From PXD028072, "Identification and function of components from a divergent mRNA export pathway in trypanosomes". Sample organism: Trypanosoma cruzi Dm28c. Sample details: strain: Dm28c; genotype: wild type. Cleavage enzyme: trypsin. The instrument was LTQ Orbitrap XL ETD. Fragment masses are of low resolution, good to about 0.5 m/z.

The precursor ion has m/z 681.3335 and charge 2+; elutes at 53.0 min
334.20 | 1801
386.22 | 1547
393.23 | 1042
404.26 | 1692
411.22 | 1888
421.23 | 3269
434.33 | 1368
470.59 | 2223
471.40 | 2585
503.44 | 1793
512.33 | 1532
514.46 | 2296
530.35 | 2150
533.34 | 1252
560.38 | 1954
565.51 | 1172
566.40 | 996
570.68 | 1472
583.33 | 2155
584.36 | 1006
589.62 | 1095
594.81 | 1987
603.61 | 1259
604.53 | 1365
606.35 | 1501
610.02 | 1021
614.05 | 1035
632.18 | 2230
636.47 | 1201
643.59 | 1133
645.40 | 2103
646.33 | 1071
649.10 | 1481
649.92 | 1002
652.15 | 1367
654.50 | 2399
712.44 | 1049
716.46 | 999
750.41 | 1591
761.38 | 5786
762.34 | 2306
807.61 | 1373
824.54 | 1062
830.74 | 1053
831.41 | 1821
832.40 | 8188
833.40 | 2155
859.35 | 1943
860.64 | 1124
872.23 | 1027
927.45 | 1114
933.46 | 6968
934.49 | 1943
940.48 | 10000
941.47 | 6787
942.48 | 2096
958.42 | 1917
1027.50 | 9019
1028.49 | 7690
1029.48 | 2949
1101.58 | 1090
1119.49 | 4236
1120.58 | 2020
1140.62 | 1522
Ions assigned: y3-H2O (386.22) | y3 (404.26) | b3-H2O (411.22) | b4-H2O (512.33) | b4 (530.35) | y9^2 (560.38) | b5-H2O (583.33) | b5-H2O 13C (584.36) | y5 (632.18) | y6 (761.38) | y6 13C (762.34) | y7 (832.40) | y7 13C (833.40) | b7 (859.35) | y8 (933.46) | y8 13C (934.49) | b8-H2O (940.48) | b8-H2O 13C (941.47) | b8 (958.42) | y9 (1119.49) | y9 13C (1120.58)
Candidate: (ac)-LSWTAEEVEQK (prob. 80%)
Measured neutral mass: 1360.652 Da